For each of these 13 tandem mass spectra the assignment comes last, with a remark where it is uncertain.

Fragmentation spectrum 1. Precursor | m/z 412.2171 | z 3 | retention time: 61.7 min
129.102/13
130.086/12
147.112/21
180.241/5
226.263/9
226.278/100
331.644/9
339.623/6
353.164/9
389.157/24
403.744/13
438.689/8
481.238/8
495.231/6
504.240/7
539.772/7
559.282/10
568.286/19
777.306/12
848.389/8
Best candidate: VGAVAPEDVVIK plus a calcium ion in place of two protons (+37.947 Da), site not determined
Estimated confidence: uncertain
Competing matches: nothing close
Peak annotations:
mz,ion
129.102,a2
130.086,y1-17
147.112,y1
539.772,y10^2
559.282,y11-18^2
568.286,y11^2
777.306,b8

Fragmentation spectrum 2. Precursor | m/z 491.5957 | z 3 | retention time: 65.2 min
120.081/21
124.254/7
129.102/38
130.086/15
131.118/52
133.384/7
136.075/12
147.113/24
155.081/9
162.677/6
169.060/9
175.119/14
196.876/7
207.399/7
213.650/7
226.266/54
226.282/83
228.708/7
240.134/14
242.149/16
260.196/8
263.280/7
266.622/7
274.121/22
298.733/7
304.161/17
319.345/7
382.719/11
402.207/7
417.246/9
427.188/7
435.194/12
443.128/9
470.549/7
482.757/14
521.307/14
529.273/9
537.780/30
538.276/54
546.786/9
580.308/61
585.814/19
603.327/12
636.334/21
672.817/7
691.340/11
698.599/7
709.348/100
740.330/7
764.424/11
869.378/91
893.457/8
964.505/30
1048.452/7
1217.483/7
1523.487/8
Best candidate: [Glu->pyro-Glu]-EGVLQAEKDFNLK
Estimated confidence: favoured
Competing matches: nothing close
Peak annotations:
mz,ion
120.081,imm. F
129.102,y1-18
130.086,y1-17
147.113,y1
169.060,b2
240.134,a3
242.149,internal-LQ
260.196,y2
382.719,y6^2
482.757,y8^2
521.307,y4
537.780,y9-18^2
538.276,y9-17^2
546.786,y9^2
580.308,b6
603.327,y10^2
636.334,y5
691.340,b7-18
709.348,b7
764.424,y6
964.505,y8

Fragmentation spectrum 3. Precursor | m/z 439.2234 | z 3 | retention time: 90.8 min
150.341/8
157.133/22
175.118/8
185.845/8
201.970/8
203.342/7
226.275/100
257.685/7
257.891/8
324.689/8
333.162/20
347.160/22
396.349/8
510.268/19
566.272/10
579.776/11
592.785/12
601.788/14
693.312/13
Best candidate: LALDLEIATYR, carrying a calcium ion in place of two protons (+37.947 Da) at an undetermined site
Estimated confidence: favoured
Competing matches: LALDIEIATYR with a calcium ion in place of two protons (+37.947 Da) (unlocalised) (outside chance)
The sequence fits with Ile and with Leu.
Peak annotations (first sequence):
mz,ion
157.133,a2
175.118,y1
510.268,y4
566.272,y9^2
592.785,y10-18^2
601.788,y10^2
693.312,b6

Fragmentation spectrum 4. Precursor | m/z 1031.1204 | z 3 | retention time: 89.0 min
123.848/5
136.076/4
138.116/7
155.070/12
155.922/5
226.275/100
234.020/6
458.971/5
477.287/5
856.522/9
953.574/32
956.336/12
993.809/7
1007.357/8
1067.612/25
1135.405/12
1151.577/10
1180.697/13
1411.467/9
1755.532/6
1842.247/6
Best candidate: C[Pyro-carbamidomethyl]GYEDARGDQC[Carbamidomethyl]DGC[Carbamidomethyl]GNLLNPTELIRPK
Estimated confidence: outside chance
Competing matches: nothing close
Peak annotations:
mz,ion
136.076,imm. Y
477.287,y8^2
856.522,y7
953.574,y8
956.336,b17^2
1007.357,b9
1067.612,y9
1135.405,b10
1180.697,y10

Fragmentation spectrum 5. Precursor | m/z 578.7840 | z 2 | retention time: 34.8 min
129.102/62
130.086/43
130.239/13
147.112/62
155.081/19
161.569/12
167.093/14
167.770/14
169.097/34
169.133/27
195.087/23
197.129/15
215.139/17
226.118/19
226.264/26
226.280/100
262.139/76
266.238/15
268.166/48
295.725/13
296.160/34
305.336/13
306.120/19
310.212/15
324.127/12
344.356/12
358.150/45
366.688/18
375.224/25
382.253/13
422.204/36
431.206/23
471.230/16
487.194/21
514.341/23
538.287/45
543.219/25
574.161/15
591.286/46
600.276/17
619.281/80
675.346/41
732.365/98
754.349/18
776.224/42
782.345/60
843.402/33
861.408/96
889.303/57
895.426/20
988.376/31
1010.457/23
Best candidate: [Glu->pyro-Glu]-EAIEGHYIDK
Estimated confidence: favoured
Competing matches: nothing close
Peak annotations:
mz,ion
129.102,y1-18
130.086,y1-17
147.112,y1
155.081,a2
167.093,internal-GH-28
195.087,internal-GH
262.139,y2
268.166,a3
296.160,b3
306.120,internal-EGH-18
324.127,internal-EGH
358.150,internal-GHY
366.688,y6^2
375.224,y3
422.204,y7-18^2
431.206,y7^2
471.230,internal-GHYI
487.194,internal-EGHY
538.287,y4
591.286,a6
619.281,b6
675.346,y5
732.365,y6
754.349,a7
782.345,b7
843.402,y7-18
861.408,y7
895.426,b8
1010.457,b9

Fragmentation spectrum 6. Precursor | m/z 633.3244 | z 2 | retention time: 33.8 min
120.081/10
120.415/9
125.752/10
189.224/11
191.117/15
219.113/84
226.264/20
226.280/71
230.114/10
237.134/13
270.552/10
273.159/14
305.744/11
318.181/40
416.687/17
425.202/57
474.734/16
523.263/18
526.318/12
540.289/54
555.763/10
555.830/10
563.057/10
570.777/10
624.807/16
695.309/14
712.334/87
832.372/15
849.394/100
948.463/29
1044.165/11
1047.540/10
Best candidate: FAVVHGDGPRPN
Estimated confidence: secure
Competing matches: nothing close
Modified residues: none; Monoisotopic mass: 1264.6313 Da; Matched intensity: 74%; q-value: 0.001; Specificity: one end was not made by the enzyme
Peak annotations:
mz,ion
120.081,imm. F
191.117,a2
219.113,b2
230.114,y2
237.134,internal-VH
318.181,b3
416.687,y8-17^2
425.202,y8^2
474.734,y9^2
523.263,y5-17
540.289,y5
624.807,parent-17^2
695.309,y7-17
712.334,y7
832.372,y8-17
849.394,y8
948.463,y9
1047.540,y10

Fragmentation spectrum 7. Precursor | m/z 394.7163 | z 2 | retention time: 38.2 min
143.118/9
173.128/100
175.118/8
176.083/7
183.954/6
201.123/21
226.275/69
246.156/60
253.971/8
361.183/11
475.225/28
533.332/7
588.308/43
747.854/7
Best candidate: SLLNN[Deamidated]AR
Estimated confidence: secure
Competing matches: nothing close
Modified residues: deamidation on N5; Monoisotopic mass: 787.4188 Da; Matched intensity: 71%; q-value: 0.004
Peak annotations:
mz,ion
173.128,a2
175.118,y1
201.123,b2
246.156,y2
361.183,y3
475.225,y4
588.308,y5

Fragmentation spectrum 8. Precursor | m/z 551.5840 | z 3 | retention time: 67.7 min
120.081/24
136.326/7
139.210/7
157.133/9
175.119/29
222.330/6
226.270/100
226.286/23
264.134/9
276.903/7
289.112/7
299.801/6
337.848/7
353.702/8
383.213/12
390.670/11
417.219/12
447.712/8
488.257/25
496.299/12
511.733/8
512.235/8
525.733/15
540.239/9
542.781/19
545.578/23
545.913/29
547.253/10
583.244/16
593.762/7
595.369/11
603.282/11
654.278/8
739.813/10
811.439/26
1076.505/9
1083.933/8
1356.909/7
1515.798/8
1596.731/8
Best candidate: GSFEIVHIEDAAGNR, carrying a calcium ion in place of two protons (+37.947 Da) at an undetermined site
Estimated confidence: uncertain
Competing matches: nothing close
Peak annotations:
mz,ion
120.081,imm. F
175.119,y1
264.134,a3
417.219,y4
488.257,y5
525.733,b9^2
545.578,parent-18^3
545.913,parent-17^3
583.244,b10^2
603.282,y6
654.278,b12^2
739.813,b14^2

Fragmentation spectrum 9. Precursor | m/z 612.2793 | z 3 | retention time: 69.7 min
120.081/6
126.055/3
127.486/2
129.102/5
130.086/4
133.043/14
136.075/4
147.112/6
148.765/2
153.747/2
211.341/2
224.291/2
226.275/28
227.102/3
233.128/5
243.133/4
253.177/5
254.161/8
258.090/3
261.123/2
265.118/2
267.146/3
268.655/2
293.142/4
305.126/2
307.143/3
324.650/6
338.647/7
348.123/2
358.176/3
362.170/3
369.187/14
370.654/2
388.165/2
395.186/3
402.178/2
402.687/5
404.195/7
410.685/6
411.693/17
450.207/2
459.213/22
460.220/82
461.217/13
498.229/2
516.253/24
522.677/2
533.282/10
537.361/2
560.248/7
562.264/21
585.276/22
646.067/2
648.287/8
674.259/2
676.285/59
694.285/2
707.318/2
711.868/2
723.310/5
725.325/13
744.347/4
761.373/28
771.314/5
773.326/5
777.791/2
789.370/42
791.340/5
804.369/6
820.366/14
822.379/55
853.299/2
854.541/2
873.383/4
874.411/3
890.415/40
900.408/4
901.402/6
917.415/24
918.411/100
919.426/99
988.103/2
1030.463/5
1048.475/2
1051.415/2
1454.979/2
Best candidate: unassigned

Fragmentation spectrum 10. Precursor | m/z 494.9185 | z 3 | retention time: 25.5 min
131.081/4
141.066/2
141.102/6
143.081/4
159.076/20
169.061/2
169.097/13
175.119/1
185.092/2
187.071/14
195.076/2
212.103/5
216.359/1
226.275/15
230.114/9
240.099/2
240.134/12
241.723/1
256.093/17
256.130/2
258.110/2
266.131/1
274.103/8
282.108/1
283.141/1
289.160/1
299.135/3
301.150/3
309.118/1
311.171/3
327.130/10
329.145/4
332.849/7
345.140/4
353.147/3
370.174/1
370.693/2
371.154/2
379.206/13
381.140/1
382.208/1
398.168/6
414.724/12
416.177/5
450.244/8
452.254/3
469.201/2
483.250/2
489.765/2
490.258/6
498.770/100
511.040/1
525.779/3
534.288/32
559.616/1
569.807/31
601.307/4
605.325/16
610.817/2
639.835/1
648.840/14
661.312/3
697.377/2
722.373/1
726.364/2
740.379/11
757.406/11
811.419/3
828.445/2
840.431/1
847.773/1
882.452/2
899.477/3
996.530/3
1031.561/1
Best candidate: DASAAAPAAPSGGR[Methyl]GGR
Estimated confidence: favoured
Competing matches: nothing close
Peak annotations:
mz,ion
141.102,internal-AP-28
143.081,internal-AA
159.076,a2
169.061,b2-18
169.097,internal-AP
175.119,y1
185.092,internal-PS
187.071,b2
212.103,internal-ASA-18
230.114,internal-ASA
240.134,internal-AAP
256.093,b3-18
256.130,internal-APS
274.103,b3
289.160,y3
299.135,internal-PSGG
301.150,internal-ASAA
311.171,internal-AAAP
327.130,b4-18
345.140,b4
370.693,y8-17^2
379.206,y8^2
398.168,b5-18
414.724,y9^2
416.177,b5
450.244,y10^2
469.201,b6-18
489.765,y11-18^2
490.258,y11-17^2
498.770,y11^2
525.779,y12-17^2
534.288,y12^2
569.807,y13^2
605.325,y14^2
639.835,y15-18^2
648.840,y15^2
740.379,y8-17
757.406,y8
811.419,y9-17
828.445,y9
882.452,y10-17
899.477,y10
996.530,y11

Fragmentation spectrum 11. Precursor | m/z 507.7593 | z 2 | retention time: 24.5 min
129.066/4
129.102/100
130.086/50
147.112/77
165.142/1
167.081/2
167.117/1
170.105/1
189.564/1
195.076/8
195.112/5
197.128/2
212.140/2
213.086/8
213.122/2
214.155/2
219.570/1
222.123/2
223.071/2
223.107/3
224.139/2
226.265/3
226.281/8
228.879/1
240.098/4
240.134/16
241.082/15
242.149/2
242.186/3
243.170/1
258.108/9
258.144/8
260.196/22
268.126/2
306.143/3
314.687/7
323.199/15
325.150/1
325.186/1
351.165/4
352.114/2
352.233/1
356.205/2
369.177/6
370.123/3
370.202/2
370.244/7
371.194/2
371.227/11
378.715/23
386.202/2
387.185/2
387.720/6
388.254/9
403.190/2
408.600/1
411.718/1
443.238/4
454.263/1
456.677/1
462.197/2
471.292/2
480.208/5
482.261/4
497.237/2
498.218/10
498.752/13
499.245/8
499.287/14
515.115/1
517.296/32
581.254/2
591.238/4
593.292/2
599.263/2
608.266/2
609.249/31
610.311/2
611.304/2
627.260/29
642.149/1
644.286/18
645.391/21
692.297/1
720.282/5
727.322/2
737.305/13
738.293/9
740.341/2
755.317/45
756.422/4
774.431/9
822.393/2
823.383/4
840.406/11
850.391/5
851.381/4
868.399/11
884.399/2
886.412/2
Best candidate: Q[Ammonia-loss]EEKEQIK
Estimated confidence: favoured
Competing matches: nothing close
Peak annotations:
mz,ion
129.102,y1-18
130.086,y1-17
147.112,y1
213.086,a2
214.155,internal-QI-28
223.071,b2-18
240.098,internal-EQ-18
240.134,internal-EK-18
241.082,b2
242.149,internal-QI
242.186,y2-18
243.170,y2-17
258.108,internal-EQ
258.144,internal-EK
260.196,y2
314.687,y5-17^2
323.199,y5^2
352.114,b3-18
369.177,internal-EEK-18
370.123,b3
370.244,y3-18
371.194,internal-EQI
371.227,y3-17
378.715,y6-18^2
386.202,internal-KEQ
387.185,internal-EEK
387.720,y6^2
388.254,y3
443.238,y7-18^2
480.208,b4-18
498.218,b4
498.752,parent-18^2
499.245,parent-17^2
499.287,y4-18
517.296,y4
599.263,a5
609.249,b5-18
627.260,b5
645.391,y5
727.322,a6
737.305,b6-18
738.293,b6-17
755.317,b6
756.422,y6-18
774.431,y6
840.406,a7
850.391,b7-18
851.381,b7-17
868.399,b7

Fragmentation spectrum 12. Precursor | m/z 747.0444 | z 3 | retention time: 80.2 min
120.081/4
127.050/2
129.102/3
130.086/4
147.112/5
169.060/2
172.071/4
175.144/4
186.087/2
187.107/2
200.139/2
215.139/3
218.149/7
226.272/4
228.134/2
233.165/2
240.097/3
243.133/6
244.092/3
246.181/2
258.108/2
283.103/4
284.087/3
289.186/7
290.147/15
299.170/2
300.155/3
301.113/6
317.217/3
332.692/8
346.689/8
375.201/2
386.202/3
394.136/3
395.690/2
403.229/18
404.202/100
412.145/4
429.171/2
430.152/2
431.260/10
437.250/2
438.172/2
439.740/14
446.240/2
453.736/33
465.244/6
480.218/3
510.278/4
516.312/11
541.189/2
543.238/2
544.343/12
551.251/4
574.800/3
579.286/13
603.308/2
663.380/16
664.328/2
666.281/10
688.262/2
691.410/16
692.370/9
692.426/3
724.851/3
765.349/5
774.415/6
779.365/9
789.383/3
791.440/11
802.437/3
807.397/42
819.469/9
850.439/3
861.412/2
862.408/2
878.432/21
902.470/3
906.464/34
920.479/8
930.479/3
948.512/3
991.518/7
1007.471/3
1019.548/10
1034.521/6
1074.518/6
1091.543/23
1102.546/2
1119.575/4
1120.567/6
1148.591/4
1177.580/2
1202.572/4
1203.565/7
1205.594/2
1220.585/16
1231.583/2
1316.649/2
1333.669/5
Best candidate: SKVDVDYVIGVGGYDLSN[Ammonia-loss]VEK
Estimated confidence: outside chance
Competing matches: nothing close
Peak annotations:
mz,ion
129.102,y1-18
130.086,y1-17
147.112,y1
395.690,b7-17^2
404.202,b7^2
453.736,b8^2
510.278,b9^2
789.383,b7-18
807.397,b7
906.464,b8
1007.471,y9
1019.548,b9
1202.572,y12-18
1203.565,y12-17
1220.585,y12
1316.649,y13-17
1333.669,y13

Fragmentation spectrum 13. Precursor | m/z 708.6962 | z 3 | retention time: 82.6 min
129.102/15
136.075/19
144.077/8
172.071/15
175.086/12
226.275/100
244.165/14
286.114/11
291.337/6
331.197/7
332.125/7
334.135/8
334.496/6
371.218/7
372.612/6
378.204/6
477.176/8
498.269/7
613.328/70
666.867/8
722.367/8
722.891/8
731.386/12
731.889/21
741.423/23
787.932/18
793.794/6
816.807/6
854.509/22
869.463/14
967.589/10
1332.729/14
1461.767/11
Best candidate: no peptide assigned

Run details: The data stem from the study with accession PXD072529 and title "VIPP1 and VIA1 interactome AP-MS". The study covers Synechocystis sp. PCC 6803 and Chlamydomonas reinhardtii. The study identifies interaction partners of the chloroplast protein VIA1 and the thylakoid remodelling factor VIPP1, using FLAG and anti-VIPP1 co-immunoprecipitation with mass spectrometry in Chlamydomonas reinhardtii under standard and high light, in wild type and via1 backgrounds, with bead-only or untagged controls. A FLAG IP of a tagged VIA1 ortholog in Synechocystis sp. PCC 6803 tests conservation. The sample: extract: co-immunoprecipitation eluate, in-gel trypsin digest. Cleaved with trypsin. Fragmentation technique: HCD.